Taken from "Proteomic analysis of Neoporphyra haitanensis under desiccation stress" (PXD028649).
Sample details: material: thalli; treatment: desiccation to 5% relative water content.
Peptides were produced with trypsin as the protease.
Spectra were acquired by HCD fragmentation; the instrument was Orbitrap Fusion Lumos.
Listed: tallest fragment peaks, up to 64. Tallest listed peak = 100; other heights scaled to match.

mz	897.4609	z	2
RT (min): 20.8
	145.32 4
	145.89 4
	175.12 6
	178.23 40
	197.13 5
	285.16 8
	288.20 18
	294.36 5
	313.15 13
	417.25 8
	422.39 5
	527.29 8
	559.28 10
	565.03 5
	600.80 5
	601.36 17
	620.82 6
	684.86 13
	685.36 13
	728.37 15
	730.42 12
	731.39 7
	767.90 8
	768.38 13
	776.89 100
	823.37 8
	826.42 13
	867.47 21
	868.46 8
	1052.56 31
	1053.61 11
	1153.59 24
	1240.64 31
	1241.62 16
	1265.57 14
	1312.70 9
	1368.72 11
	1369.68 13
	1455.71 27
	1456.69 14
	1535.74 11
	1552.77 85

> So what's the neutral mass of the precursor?
1792.907 Da = 2 × (m/z − 1.00728).

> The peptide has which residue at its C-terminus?
Arginine [R].

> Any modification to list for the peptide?
No modifications to list.

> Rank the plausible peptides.
- AAVPSGASTGQHEALELR (firm)

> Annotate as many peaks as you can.
175.12 [y1]; 197.13 [int(VP)]; 288.20 [y2]; 313.15 [int(PSGA)]; 417.25 [y3]; 601.36 [y5]; 620.82 [y11++]; 684.86 [y13++]; 685.36 [y13++ 13C]; 728.37 [y14++]; 730.42 [y6]; 768.38 [y15-NH3++]; 776.89 [y15++]; 826.42 [y16++]; 867.47 [y7]; 1052.56 [y9]; 1153.59 [y10]; 1240.64 [y11]; 1455.71 [y14]; 1535.74 [y15-NH3]; 1552.77 [y15]